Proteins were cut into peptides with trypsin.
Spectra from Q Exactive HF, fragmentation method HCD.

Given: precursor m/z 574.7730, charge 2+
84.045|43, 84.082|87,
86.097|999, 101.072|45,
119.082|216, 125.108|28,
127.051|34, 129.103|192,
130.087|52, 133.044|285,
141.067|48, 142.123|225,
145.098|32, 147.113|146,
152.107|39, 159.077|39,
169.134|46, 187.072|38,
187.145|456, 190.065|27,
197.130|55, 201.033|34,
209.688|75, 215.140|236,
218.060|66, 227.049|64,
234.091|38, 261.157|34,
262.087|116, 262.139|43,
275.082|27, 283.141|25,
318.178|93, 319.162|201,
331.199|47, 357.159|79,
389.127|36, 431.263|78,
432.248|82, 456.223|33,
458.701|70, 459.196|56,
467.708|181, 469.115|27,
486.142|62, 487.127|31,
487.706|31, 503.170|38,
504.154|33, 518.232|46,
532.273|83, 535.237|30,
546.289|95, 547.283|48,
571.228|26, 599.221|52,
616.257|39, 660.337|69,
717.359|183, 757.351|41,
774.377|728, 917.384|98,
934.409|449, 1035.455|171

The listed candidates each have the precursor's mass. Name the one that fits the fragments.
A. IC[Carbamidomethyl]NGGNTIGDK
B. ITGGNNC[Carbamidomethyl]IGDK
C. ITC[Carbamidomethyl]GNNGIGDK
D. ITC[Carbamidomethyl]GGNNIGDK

ITC[Carbamidomethyl]GGNNIGDK, candidate D. Counting the matched b and y ions gives 7 for A, 9 for B, 11 for C and 13 for D.

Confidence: confident
Identified fragments:
m/z 84.082: imm(K-NH3)
m/z 86.097: imm(L/I)
m/z 129.103: y1-H2O
m/z 130.087: y1-NH3
m/z 133.044: imm(C(cam))
m/z 147.113: y1
m/z 187.145: a2
m/z 190.065: internal C[Carbamidomethyl]G-CO
m/z 197.130: b2-H2O
m/z 215.140: b2
m/z 218.060: internal C[Carbamidomethyl]G
m/z 234.091: internal TC[Carbamidomethyl]-CO
m/z 262.087: internal TC[Carbamidomethyl]
m/z 262.139: y2
m/z 275.082: internal C[Carbamidomethyl]GG
m/z 319.162: y3
m/z 357.159: b3-H2O
m/z 389.127: internal C[Carbamidomethyl]GGN
m/z 432.248: y4
m/z 458.701: y9-H2O++
m/z 459.196: y9-NH3++
m/z 467.708: y9++
m/z 518.232: y10++
m/z 546.289: y5
m/z 660.337: y6
m/z 717.359: y7
m/z 757.351: y8-NH3
m/z 774.377: y8
m/z 917.384: y9-NH3
m/z 934.409: y9
m/z 1035.455: y10